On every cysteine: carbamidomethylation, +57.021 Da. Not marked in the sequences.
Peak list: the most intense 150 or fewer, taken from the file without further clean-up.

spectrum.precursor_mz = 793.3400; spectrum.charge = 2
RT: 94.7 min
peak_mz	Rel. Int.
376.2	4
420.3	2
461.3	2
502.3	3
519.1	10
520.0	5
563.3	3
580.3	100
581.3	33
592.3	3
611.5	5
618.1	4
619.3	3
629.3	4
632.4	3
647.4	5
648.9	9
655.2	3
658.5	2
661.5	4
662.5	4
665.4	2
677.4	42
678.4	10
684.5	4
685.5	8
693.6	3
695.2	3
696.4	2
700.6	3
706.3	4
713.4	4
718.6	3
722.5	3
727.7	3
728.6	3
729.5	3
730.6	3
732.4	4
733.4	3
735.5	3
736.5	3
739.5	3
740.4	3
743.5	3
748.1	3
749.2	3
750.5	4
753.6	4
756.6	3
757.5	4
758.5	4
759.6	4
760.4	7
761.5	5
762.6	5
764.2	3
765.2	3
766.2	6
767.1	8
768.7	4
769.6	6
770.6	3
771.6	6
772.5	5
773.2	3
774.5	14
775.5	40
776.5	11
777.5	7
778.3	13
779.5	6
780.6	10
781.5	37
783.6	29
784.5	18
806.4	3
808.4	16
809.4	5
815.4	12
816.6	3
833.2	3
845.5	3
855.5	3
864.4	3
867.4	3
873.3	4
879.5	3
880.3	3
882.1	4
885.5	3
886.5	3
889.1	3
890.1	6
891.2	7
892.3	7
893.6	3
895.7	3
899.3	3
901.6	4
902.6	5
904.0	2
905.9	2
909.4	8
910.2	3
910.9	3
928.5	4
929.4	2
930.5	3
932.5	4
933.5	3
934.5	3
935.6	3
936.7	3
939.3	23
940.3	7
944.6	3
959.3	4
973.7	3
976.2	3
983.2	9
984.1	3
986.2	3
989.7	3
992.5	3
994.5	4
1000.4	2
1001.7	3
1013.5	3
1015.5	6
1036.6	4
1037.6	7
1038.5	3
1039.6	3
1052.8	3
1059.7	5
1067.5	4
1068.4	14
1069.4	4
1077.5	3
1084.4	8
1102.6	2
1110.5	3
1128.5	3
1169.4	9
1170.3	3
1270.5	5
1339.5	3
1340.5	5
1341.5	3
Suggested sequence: LN(deam)STTEMMPCSWK, probability 98%
Calculated mass: 1584.6622 Da | Precursor error: +2.0 ppm | Explained intensity: 33% | Observed mass: 1584.665 Da | Order taken from the database: L1-S3, S11-K13
Fragment assignments: y3+ = 420.3 | y4+ = 580.3 | y4+ 13C = 581.3 | b6+ = 647.4 | y5+ = 677.4 | y5+ 13C = 678.4 | b7+ = 778.3 | b7+ 13C = 779.5 | y6+ = 808.4 | y6+ 13C = 809.4 | b8+ = 909.4 | b8+ 13C = 910.2 | y7+ = 939.3 | y7+ 13C = 940.3 | y8+ = 1068.4 | y8+ 13C = 1069.4 | y9+ = 1169.4 | y9+ 13C = 1170.3 | y10+ = 1270.5

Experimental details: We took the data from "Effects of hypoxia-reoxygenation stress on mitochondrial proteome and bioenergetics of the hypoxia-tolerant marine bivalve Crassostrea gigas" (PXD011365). Sample organism: Magallana gigas. Sample details: material: gill mitochondria; extract: phosphoprotein-enriched mitochondrial proteins. The protease used was trypsin. Ion dissociation was performed by CID. Fragment tolerance: 0.5 m/z.